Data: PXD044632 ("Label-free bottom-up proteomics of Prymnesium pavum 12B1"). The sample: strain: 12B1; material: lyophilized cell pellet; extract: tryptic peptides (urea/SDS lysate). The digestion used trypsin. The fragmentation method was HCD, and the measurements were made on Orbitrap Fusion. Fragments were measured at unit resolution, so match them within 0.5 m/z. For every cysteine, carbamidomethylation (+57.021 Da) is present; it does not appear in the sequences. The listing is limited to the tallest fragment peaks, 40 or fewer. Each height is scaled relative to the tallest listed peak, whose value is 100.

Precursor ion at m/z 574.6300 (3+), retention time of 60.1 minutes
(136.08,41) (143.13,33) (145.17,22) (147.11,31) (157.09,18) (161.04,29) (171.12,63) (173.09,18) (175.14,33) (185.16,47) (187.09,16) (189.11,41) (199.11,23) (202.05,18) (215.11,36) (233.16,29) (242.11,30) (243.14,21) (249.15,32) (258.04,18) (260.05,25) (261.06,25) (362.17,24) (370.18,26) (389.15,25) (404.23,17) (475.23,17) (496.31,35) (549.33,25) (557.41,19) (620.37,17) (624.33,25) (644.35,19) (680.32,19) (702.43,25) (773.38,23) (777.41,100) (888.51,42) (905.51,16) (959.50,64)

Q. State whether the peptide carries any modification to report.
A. No modification to report.

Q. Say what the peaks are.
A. 175.14 y1+; 404.23 y4+; 680.32 y6+; 777.41 y7+; 389.15 y7++; 905.51 y8+; 624.33 y12++; 199.11 b2+; 362.17 b3+; 475.23 b4+; 157.09 y1-H2O+; 171.12 a2+; 136.08 immonium Y

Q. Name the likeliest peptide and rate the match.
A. TPYLTPSGKPFEAGTR (confidence 0.99)

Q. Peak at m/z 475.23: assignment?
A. You are looking at b4+ at m/z 475.23, which corresponds to the first 4 residues (TPYL), charge 1+.

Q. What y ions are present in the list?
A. y1, y4, y6, y7, y8 and y12.